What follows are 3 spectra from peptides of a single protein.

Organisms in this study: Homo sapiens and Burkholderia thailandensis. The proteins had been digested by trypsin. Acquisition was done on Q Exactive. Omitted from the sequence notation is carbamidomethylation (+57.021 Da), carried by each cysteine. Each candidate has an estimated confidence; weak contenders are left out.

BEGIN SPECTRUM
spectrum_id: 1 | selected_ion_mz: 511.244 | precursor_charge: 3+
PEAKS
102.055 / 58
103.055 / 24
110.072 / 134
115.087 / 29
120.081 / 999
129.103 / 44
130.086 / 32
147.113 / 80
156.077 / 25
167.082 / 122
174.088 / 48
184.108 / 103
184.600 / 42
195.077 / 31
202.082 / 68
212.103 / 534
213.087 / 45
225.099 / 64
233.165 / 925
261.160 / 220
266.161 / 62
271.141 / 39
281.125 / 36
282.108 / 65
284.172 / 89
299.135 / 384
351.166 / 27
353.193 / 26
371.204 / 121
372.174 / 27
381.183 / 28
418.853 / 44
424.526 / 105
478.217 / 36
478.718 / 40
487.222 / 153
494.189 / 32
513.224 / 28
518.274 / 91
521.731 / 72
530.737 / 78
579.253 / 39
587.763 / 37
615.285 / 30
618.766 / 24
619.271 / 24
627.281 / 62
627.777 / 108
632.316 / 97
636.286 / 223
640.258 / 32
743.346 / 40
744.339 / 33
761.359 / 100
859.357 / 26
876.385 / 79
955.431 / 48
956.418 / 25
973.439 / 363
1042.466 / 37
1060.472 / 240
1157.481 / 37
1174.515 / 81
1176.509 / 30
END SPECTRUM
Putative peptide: IFPNSPDENFSHK (secure)
Annotated peaks:
120.081 → immonium F
233.165 → a2
212.103 → internal PN
299.135 → internal PNS
973.439 → y8
1060.472 → y9
636.286 → y11²⁺
261.160 → b2
487.222 → y8²⁺
110.072 → immonium H
371.204 → y3
627.777 → y11-NH3²⁺
424.526 → y11³⁺
184.108 → internal PN-CO
761.359 → y6
632.316 → y5
518.274 → y4
284.172 → y2
1174.515 → y10
147.113 → y1
876.385 → y7
530.737 → y9²⁺
521.731 → y9-H2O²⁺
202.082 → internal NS
225.099 → internal SH
266.161 → y2-H2O
627.281 → y11-H2O²⁺
102.055 → immonium E
174.088 → internal NS-CO
955.431 → y8-H2O
213.087 → internal PD
129.103 → y1-H2O
478.718 → y8-H2O²⁺ 13C
743.346 → y6-H2O
579.253 → y10-NH3²⁺
1042.466 → y9-H2O
587.763 → y10²⁺
1157.481 → y10-NH3
478.217 → y8-H2O²⁺
281.125 → internal PNS-H2O
744.339 → y6-NH3
130.086 → y1-NH3
640.258 → internal PNSPDE
615.285 → y5-NH3
381.183 → y6²⁺
372.174 → y6-H2O²⁺
859.357 → y7-NH3
353.193 → y3-H2O
956.418 → y8-NH3

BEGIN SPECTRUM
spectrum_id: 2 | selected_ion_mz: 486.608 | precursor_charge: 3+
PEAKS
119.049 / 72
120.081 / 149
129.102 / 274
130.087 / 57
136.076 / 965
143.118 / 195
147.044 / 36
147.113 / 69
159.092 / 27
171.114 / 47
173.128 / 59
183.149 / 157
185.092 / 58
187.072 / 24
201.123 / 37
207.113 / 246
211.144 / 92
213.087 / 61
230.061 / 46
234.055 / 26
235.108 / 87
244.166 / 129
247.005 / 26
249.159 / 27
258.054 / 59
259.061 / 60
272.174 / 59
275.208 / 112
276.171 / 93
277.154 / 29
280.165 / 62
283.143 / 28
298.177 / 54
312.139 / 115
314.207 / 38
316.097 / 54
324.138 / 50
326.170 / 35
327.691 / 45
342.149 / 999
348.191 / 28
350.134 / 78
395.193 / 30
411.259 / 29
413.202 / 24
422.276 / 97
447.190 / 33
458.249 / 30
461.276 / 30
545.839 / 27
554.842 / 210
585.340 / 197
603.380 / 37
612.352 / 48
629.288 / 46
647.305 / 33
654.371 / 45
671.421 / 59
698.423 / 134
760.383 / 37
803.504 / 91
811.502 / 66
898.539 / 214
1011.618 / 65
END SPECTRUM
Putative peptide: YADPLSLIYFKK (secure)
Annotated peaks:
136.076 → immonium Y
129.102 → y1-H2O
207.113 → a2
898.539 → y7
554.842 → y9²⁺
585.340 → y4
183.149 → internal PL-CO
120.081 → immonium F
698.423 → y5
275.208 → y2
422.276 → y3
276.171 → internal FK
211.144 → internal PL
235.108 → b2
350.134 → b3
147.113 → y1
811.502 → y6
1011.618 → y8
280.165 → internal PLS-H2O
213.087 → internal DP
173.128 → internal LS-CO
185.092 → internal DP-CO
130.087 → y1-NH3
298.177 → internal PLS
612.352 → y10²⁺
629.288 → b6-H2O
314.207 → internal LSL
760.383 → b7
201.123 → internal LS
326.170 → internal DPL
447.190 → b4
647.305 → b6
411.259 → internal PLSL
277.154 → internal IY
545.839 → y9-H2O²⁺
249.159 → internal IY-CO
187.072 → internal AD
413.202 → internal DPLS

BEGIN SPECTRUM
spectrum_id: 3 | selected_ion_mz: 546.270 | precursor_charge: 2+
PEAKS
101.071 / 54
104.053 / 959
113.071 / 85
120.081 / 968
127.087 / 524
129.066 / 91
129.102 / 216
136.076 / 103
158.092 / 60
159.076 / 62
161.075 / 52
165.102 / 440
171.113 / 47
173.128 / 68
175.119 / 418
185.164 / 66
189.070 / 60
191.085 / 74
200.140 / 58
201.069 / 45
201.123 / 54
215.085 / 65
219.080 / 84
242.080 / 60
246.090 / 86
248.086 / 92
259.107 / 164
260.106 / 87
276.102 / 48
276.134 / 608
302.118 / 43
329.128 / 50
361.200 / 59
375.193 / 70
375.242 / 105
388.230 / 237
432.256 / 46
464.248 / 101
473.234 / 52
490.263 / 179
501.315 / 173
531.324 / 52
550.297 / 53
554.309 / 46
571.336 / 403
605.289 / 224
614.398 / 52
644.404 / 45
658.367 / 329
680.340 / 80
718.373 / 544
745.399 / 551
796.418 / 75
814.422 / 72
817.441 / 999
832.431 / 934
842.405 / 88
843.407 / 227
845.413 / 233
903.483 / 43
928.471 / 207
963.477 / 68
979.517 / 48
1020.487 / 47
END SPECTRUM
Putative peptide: AGMSSSPLWR (secure)
Annotated peaks:
104.053 → immonium M
832.431 → y7
745.399 → y6
175.119 → y1
571.336 → y4
658.367 → y5
129.066 → b2
260.106 → b3
814.422 → y7-H2O
963.477 → y8
158.092 → y1-NH3
361.200 → y2
101.071 → a2
473.234 → y8-H2O²⁺
329.128 → b4-H2O
276.102 → internal GMS
1020.487 → y9
554.309 → y4-NH3

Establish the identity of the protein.
Large ribosomal subunit protein uL4 (rplD, Q2SU28, Burkholderia thailandensis).

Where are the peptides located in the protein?
AGMSSSPLWR (74-83), IFPNSPDENFSHK (88-100), YADPLSLIYFKK (179-190).

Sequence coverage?
17% of the sequence (35 out of 206 residues).